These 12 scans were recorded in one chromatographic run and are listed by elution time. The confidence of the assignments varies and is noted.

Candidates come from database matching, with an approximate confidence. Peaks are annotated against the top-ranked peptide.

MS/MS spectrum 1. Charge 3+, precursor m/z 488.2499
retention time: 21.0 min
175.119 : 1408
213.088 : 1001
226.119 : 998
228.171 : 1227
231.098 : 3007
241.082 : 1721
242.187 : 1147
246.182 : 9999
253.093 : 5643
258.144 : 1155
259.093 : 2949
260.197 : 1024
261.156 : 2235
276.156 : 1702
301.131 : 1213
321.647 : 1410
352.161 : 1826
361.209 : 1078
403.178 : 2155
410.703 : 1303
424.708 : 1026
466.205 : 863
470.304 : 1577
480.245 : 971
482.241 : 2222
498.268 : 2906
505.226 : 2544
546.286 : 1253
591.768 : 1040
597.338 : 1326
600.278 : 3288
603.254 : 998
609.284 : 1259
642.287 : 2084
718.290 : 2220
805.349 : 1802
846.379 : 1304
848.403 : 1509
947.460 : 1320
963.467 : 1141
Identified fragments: 246.182: y2, 361.209: y3, 498.268: y4, 597.338: y5, 963.467: y8, 482.241: y8 2+, 546.286: y9 2+, 259.093: b2, 609.284: b10 2+, 228.171: y2-H2O, 241.082: b2-H2O, 947.460: b8-H2O, 600.278: b10-H2O 2+, 231.098: a2, 242.187: int. IK, 253.093: int. HD, 352.161: int. VHD, 466.205: int. N(+0.98)NHV
Hits:
- EEIKN(+0.98)NHVHDVK, probability 55%
- EEIKNN(+0.98)HVHDVK, probability 45%
Same sequence; the site is what is uncertain.
Organism: Bombyx mori

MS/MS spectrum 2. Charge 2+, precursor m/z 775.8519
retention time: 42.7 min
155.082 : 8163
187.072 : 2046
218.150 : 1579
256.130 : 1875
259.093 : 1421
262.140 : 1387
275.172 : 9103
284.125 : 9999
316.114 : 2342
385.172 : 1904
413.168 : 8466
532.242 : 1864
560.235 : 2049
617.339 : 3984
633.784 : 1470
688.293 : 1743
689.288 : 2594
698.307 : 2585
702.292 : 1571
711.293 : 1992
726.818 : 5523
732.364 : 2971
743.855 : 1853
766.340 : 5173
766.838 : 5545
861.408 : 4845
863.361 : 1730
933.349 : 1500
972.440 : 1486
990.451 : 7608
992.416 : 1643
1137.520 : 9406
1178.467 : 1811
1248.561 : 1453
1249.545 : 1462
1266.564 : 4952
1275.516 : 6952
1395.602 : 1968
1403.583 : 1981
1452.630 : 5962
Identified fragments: 218.150: y2, 275.172: y3, 617.339: y6, 732.364: y7, 861.408: y8, 990.451: y9, 1137.520: y10, 1266.564: y11, 633.784: y11 2+, 1395.602: y12, 698.307: y12 2+, 1452.630: y13, 726.818: y13 2+, 155.082: b2, 284.125: b3, 413.168: b4, 560.235: b5, 933.349: b8, 1275.516: b11, 1403.583: b13, 702.292: b13 2+, 972.440: y9-H2O, 1248.561: y11-H2O, 1249.545: y11-NH3, 256.130: a3, 385.172: a4, 532.242: a5, 766.340: parent-H2O 2+, 766.838: parent-NH3 2+, 187.072: int. GE, 259.093: int. EE, 316.114: int. GEE
Hits:
- PGEEFEEDRADGAK picked at isotope +1, probability 90%
Modified residues: none | Matched intensity: 90% | Order taken from the database: R9-D11

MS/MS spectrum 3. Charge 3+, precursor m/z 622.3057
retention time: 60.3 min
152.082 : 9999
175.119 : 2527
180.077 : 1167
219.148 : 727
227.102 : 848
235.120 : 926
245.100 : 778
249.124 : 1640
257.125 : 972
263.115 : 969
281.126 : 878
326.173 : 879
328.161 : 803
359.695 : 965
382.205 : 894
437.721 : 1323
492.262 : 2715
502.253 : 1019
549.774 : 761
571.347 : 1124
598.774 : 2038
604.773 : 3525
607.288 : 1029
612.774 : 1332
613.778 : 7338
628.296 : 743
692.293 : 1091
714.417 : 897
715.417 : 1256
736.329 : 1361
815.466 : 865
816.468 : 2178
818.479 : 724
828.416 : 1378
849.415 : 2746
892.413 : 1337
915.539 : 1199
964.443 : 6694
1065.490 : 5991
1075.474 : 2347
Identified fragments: 692.293: y6, 892.413: y8, 502.253: b4, 437.721: b7 2+, 227.102: y2-NH3, 628.296: y6-CH4SO
Hits:
- LNHHPFQVSIDVM(+15.99)SD(-18.01)K, probability 15%
- LNHHPFQVSID(-18.01)VM(+15.99)SDK, probability 10%
- LNHHPFQVSIDVM(+15.99)S(-18.01)DK, probability 5%
- anything else, probability 70%
Same sequence; the site is what is uncertain.

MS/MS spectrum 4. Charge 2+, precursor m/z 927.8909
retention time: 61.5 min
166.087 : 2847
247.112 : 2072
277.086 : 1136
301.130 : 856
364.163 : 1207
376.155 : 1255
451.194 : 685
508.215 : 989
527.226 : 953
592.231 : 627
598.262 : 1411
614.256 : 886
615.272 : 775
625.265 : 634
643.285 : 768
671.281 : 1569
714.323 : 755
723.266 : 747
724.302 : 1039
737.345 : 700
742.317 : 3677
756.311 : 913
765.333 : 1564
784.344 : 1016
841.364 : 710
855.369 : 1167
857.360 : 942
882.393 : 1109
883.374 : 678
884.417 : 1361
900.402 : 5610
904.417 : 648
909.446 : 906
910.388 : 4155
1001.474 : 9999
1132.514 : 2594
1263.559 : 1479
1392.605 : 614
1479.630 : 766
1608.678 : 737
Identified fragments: 904.417: y9, 1001.474: y10, 1132.514: y11, 1263.559: y12, 1392.605: y13, 1479.630: y14, 1608.678: y15, 247.112: b2, 376.155: b3, 592.231: b5, 723.266: b6
Hits:
- VM(+15.99)ESEMMPSGD(-18.01)GQTMVK, probability 15%
- VM(+15.99)ESEMMPSGDGQT(-18.01)MVK, probability 15%
- VM(+15.99)ESEMMPS(-18.01)GDGQTMVK, probability 5%
- anything else, probability 65%
Same sequence; the site is what is uncertain.

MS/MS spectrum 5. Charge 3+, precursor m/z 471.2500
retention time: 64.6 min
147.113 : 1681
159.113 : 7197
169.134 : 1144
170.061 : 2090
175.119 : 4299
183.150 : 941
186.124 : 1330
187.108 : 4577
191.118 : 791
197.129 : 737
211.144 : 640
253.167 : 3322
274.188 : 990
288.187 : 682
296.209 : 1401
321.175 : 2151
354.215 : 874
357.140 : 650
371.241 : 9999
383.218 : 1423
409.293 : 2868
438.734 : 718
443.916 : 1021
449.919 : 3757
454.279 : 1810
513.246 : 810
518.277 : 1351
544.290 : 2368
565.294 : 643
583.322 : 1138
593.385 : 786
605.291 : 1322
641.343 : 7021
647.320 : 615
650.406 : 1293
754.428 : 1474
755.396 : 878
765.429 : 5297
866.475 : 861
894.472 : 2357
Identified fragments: 175.119: y1, 274.188: y2, 371.241: y3, 186.124: y3 2+, 518.277: y4, 647.320: y5, 296.209: b2, 409.293: b3, 593.385: b5, 650.406: b6, 765.429: b7, 383.218: b7 2+, 894.472: b8, 354.215: y3-NH3, 454.279: y4-CH4SO, 583.322: y5-CH4SO, 288.187: b5-H2O 2+, 438.734: b8-H2O 2+, 866.475: a8, 449.919: parent-CH4SO 3+, 169.134: int. PV-CO, 183.150: int. LP-CO, 197.129: int. PV, 211.144: int. LP, 357.140: int. PSGD
Hits:
- (+26.02)-IRLPSGDEM(+15.99)PVR, probability 85%
- anything else, probability 15%
Modified residues: an acetaldehyde adduct on the N-terminus and oxidation on M9 | Matched intensity: 56% | Order taken from the database: I1-R2, P4-S5

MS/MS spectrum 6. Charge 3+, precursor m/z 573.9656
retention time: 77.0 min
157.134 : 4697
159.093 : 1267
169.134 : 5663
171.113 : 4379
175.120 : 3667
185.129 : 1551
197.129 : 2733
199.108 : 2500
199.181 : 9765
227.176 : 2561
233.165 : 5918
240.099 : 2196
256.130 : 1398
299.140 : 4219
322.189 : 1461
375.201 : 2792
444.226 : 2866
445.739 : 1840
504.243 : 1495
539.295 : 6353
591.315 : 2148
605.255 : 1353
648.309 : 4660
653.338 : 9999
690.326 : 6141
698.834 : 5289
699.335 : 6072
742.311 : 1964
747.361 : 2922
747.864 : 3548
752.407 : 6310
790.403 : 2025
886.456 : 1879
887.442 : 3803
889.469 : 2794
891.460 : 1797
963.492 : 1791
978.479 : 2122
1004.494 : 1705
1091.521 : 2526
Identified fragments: 175.120: y1, 539.295: y5, 653.338: y6, 752.407: y7, 889.469: y8, 1004.494: y9, 1091.521: y10, 648.309: y12 2+, 698.834: y13 2+, 747.361: y14 2+, 227.176: b2, 690.326: y13-NH3 2+, 199.181: a2, 171.113: int. GI, 199.108: int. PT, 256.130: int. PTG, 605.255: int. PTGFSD, 699.335: y13 2+ 13C, 747.864: y14 2+ 13C
Hits:
- ILPTGFSDHVNPD(-18.01)GIR, probability 85%
- anything else, probability 15%
Modified residues: dehydration on D13 | Matched intensity: 60% | Organism: Bombyx mori | Order taken from the database: G5-F6, P12-I15

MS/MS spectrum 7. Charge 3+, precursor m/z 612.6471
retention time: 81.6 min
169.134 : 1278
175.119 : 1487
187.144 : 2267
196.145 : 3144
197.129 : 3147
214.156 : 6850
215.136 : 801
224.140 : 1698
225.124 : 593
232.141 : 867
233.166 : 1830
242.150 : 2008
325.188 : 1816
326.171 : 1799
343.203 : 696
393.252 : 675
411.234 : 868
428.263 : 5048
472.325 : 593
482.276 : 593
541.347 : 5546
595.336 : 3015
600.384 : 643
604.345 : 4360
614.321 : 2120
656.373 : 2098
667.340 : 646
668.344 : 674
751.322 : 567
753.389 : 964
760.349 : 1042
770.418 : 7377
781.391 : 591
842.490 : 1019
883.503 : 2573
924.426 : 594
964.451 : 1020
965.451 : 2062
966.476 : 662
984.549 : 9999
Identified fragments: 175.119: y1, 472.325: y4, 600.384: y5, 842.490: y7, 482.276: b4, 760.349: b6
Hits:
- (+26.02)-RGEIMM(+15.99)YANQQLLAR, probability 20%
- (+26.02)-RGEIM(+15.99)MYANQQLLAR, probability 20%
- anything else, probability 60%
Same sequence; the site is what is uncertain.

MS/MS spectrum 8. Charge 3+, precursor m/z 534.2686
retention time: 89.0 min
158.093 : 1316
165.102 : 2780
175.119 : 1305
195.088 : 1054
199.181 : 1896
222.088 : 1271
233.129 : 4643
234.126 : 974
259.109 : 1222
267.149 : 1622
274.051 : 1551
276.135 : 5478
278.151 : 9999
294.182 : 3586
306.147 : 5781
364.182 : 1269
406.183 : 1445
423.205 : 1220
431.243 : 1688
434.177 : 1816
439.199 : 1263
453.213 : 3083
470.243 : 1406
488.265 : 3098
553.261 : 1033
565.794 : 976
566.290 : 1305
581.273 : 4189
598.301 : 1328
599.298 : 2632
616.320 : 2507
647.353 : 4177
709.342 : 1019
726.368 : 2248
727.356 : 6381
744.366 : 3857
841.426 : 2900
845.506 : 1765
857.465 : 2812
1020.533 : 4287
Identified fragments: 294.182: y2, 431.243: y3, 488.265: y4, 616.320: y5, 744.366: y6, 857.465: y7, 1020.533: y8, 306.147: b2, 453.213: b3, 581.273: b4, 599.298: y5-NH3, 727.356: y6-NH3, 364.182: y6-NH3 2+, 566.290: y9-NH3 2+, 278.151: a2, 195.088: int. GH, 276.135: int. FQ, 423.205: int. FFQ, 439.199: int. FQY
Hits:
- (+57.02)-TFFQYLQQGHFK, probability 75%
- anything else, probability 25%

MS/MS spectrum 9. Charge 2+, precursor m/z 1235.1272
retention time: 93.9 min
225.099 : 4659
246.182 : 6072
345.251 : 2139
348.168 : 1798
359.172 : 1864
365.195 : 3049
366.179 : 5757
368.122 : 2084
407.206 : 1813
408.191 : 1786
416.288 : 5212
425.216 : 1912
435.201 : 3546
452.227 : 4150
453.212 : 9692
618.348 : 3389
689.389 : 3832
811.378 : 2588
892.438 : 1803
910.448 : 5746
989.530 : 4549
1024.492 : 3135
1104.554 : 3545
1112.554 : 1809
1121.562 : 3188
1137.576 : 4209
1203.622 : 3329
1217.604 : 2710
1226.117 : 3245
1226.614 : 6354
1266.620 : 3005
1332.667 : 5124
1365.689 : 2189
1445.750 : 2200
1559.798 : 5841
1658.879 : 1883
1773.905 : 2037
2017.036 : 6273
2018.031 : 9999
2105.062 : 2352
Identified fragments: 246.182: y2, 345.251: y3, 416.288: y4, 618.348: y6, 689.389: y7, 989.530: y10, 1104.554: y11, 1203.622: y12, 1332.667: y13, 1445.750: y14, 1559.798: y15, 1658.879: y16, 2017.036: y19, 366.179: b3, 453.212: b4, 811.378: b7, 910.448: b8, 1024.492: b9, 1137.576: b10, 1266.620: b11, 1365.689: b12, 1112.554: y21-NH3 2+, 348.168: b3-H2O, 435.201: b4-H2O, 892.438: b8-H2O, 425.216: a4, 1226.117: parent-H2O 2+, 1226.614: parent-NH3 2+, 225.099: int. HS, 359.172: int. PFN, 2018.031: y19 13C
Hits:
- LN(+0.98)HSPFNVNIEVDSNVASDAVVK, probability 55%
- LNHSPFN(+0.98)VNIEVDSNVASDAVVK, probability 25%
- anything else, probability 20%
Same sequence; the site is what is uncertain.

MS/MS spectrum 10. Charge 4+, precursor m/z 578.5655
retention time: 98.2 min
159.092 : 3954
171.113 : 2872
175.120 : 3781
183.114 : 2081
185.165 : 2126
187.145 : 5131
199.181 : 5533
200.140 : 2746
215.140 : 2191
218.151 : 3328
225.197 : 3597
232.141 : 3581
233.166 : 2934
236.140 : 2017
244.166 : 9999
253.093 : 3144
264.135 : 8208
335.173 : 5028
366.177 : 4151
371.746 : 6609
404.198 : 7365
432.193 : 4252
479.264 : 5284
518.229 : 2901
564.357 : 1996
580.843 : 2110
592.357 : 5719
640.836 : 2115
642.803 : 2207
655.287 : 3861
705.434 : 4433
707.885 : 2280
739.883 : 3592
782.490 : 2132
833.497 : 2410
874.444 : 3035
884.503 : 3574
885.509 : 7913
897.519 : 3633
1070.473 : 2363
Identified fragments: 218.151: y2, 640.836: y10 2+, 739.883: y12 2+, 479.264: b4, 705.434: b6, 833.497: b7, 200.140: y2-H2O, 199.181: a2
Hits:
- LLDHILQPTMFEDIK(+57.02)EIAK, probability 25%
- LLDHILQPTM(+57.02)FEDIKEIAK, probability 5%
- anything else, probability 70%
Same sequence; the site is what is uncertain.

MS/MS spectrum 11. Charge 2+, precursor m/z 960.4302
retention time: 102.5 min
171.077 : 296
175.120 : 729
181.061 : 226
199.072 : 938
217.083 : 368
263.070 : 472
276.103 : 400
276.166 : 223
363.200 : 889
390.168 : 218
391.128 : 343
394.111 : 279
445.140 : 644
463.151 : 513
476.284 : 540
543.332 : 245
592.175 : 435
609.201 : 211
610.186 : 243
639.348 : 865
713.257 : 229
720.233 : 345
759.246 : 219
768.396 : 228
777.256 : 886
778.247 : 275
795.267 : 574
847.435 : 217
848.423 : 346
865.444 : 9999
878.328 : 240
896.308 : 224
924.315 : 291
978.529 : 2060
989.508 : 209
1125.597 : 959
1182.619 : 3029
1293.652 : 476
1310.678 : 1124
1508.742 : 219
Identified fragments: 175.120: y1, 276.166: y2, 363.200: y3, 476.284: y4, 639.348: y5, 768.396: y6, 865.444: y7, 978.529: y8, 1125.597: y9, 1182.619: y10, 1310.678: y11, 217.083: b2, 463.151: b4, 610.186: b5, 795.267: b7, 847.435: y7-H2O, 848.423: y7-NH3, 1293.652: y11-NH3, 1508.742: y13-CH4SO, 199.072: b2-H2O, 445.140: b4-H2O, 592.175: b5-H2O, 720.233: b6-H2O, 777.256: b7-H2O, 778.247: b7-NH3, 263.070: int. DM(+15.99), 276.103: int. M(+15.99)Q, 390.168: int. PEY, 391.128: int. DM(+15.99)Q, 394.111: int. MDM(+15.99)
Hits:
- (+42.01)-SSMDM(+15.99)QGFIPEYLSTR, probability 80%
- anything else, probability 20%

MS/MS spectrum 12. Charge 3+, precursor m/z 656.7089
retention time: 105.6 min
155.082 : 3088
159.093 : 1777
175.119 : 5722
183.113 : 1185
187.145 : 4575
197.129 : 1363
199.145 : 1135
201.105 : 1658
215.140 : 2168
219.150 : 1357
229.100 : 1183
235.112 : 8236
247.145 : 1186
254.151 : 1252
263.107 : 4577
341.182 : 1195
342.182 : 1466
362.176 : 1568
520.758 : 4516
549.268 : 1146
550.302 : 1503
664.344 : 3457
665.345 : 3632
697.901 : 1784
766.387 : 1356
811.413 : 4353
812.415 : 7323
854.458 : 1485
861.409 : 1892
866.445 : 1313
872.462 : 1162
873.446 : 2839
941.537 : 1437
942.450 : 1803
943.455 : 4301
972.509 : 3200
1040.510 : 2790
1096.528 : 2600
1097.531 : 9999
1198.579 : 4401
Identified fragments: -
Hits: unknown

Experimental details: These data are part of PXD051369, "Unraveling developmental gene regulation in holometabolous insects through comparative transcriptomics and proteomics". Sample: Bombyx mori. Experimental condition: material: whole animal; time: pupa, day 3 post-pupation; stage: pupa. The protein sample was treated with trypsin for digestion. Run on Orbitrap Exploris 480, fragmented with HCD.